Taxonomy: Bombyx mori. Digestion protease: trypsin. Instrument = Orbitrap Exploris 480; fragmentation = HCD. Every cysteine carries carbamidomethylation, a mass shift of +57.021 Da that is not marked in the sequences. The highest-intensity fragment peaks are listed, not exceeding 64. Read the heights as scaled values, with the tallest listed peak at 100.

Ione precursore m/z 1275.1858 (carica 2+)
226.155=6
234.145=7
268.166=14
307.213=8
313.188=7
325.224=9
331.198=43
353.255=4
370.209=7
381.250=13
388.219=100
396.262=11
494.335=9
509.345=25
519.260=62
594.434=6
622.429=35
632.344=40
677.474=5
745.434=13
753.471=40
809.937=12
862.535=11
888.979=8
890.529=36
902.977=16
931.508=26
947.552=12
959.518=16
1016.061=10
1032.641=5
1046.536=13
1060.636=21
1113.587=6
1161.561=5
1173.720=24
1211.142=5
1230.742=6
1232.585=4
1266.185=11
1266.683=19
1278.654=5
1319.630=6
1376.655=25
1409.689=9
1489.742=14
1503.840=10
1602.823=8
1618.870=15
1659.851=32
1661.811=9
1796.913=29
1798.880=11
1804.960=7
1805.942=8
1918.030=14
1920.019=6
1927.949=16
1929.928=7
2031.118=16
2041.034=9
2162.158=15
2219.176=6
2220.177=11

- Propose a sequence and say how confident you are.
  KPVALLMHGLLGSADDWLLMGPSK, probability 0.99

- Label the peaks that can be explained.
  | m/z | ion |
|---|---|
| 226.155 | b2 |
| 234.145 | y2 |
| 268.166 | int(PVA) |
| 307.213 | b3-18 |
| 313.188 | y3-18 |
| 325.224 | b3 |
| 331.198 | y3 |
| 370.209 | y4-18 |
| 381.250 | int(PVAL) |
| 388.219 | y4 |
| 396.262 | b4 |
| 494.335 | int(PVALL) |
| 509.345 | b5 |
| 519.260 | y5 |
| 594.434 | a6 |
| 622.429 | b6 |
| 632.344 | y6 |
| 745.434 | y7 |
| 753.471 | b7 |
| 809.937 | b16^2 |
| 862.535 | a8 |
| 890.529 | b8 |
| 902.977 | b17^2 |
| 931.508 | y8 |
| 947.552 | b9 |
| 959.518 | b18^2 |
| 1016.061 | b19^2 |
| 1032.641 | a10 |
| 1046.536 | y9 |
| 1060.636 | b10 |
| 1161.561 | y10 |
| 1173.720 | b11 |
| 1211.142 | y23^2 |
| 1230.742 | b12 |
| 1266.185 | precursor-18^2 |
| 1266.683 | precursor-17^2 |
| 1319.630 | y12 |
| 1376.655 | y13 |
| 1489.742 | y14 |
| 1503.840 | b15 |
| 1602.823 | y15 |
| 1618.870 | b16 |
| 1659.851 | y16 |
| 1796.913 | y17 |
| 1804.960 | b17 |
| 1918.030 | b18 |
| 1927.949 | y18 |
| 2031.118 | b19 |
| 2041.034 | y19 |
| 2162.158 | b20 |
| 2219.176 | b21 |
| 2220.177 | b21+i |

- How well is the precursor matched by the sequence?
  Taking 1275.1846 as the calculated m/z, the error equals +1.0 ppm.

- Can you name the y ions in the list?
  y2, y3, y4, y5, y6, y7, y8, y9, y10, y12, y13, y14, y15, y16, y17, y18, y19 and y23.

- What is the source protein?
  Egg-specific protein (693022, Q17219), residues 233 to 256.